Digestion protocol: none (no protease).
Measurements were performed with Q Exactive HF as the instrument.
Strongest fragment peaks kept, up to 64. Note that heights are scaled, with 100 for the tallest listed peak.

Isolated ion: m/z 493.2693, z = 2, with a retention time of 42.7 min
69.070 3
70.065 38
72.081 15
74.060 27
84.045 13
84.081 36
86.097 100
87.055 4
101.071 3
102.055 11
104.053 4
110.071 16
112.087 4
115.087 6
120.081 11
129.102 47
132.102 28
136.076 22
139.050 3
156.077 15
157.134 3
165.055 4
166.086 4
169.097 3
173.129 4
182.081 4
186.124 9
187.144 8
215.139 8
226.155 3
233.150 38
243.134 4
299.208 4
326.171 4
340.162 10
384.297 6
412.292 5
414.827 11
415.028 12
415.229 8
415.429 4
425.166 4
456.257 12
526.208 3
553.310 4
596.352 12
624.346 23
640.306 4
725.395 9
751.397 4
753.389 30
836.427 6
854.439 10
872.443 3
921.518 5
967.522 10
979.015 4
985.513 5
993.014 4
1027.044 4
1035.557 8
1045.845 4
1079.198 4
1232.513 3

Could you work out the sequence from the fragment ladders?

Precursor: m/z 493.2693; charge: 2+; neutral mass: 984.524 Da.

y ladder, read from the C-terminal end, beginning with water plus a proton (19.018):
y1 132.102: +113.084 = L/I
y2 233.150: +101.048 = T
y ion 872.443: +639.293 = residues not identified by this step
From the last y ion to the intact peptide (MH+): 113.09 = L/I

With a proton (1.007) as the starting point, the b ladder from the N-terminus reads:
b ion 456.257: +455.250 = residues not identified by this step
b ion 553.310: +97.053 = P
b ion 624.346: +71.036 = A
b ion 753.389: +129.043 = E
b ion 854.439: +101.050 = T
Beyond the last b ion, up to the whole peptide (MH+, less water): 113.08 = L/I

b 456.257 plus y 872.443 differs from the neutral mass plus two protons by 342.16 = a gap that could be R + W

From these steps alone: L(342.16 Da)PAETL. I and L are not distinguished.

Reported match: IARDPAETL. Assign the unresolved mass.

342.16 = ARD (calculated 342.165)
Calculated mass 984.524 Da; observed 984.524 Da.

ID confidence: 0.99
Labelled peaks: 70.07 immonium P, 74.06 immonium T, 84.05 immonium E-H2O, 86.10 immonium L/I, 102.06 immonium E, 112.09 immonium R-NH3, 132.10 y1, 157.13 a2, 169.10 internal PA, 215.14 y2-H2O, 233.15 y2, 456.26 b4, 553.31 b5, 596.35 a6, 624.35 b6, 725.40 a7, 753.39 b7, 836.43 b8-H2O, 854.44 b8, 872.44 y8